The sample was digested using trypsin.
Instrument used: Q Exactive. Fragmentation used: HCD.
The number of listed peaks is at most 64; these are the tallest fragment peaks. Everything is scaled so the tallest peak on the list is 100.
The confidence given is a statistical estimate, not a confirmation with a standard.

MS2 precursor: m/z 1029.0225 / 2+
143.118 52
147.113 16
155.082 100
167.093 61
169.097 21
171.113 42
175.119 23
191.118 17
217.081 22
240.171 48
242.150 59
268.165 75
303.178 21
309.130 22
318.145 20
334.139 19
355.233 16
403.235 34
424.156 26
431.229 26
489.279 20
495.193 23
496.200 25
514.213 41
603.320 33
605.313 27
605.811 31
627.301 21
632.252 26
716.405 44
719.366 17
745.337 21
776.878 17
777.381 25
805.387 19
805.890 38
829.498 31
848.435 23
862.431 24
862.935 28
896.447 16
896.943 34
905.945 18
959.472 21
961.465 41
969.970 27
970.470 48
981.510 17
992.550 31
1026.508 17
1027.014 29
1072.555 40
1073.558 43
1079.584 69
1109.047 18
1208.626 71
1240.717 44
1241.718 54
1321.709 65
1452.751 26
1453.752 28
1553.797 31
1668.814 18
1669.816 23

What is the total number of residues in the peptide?
Length: 19 residues.

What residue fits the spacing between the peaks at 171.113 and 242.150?
That is a gap of 71.037, so it matches alanine (A) (residue mass 71.037).

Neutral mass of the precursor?
Neutral mass: 2056.030 Da; formula: (m/z − 1.00728) × 2.

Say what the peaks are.
ion	m/z
a2	143.118
b2	171.113
y1	175.119
b3	242.150
y3	303.178
internal-AFD	334.139
y5	489.279
internal-FDTM	495.193
y6	603.320
y7	716.405
y9	992.550
y10	1079.584
y11	1208.626
y12	1321.709
y13	1452.751
y13 13C	1453.752
y14	1553.797
y15	1668.814
y15 13C	1669.816

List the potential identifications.
GIAFDTMLESYILNSVAGR (0.99)

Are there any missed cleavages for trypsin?
There are none.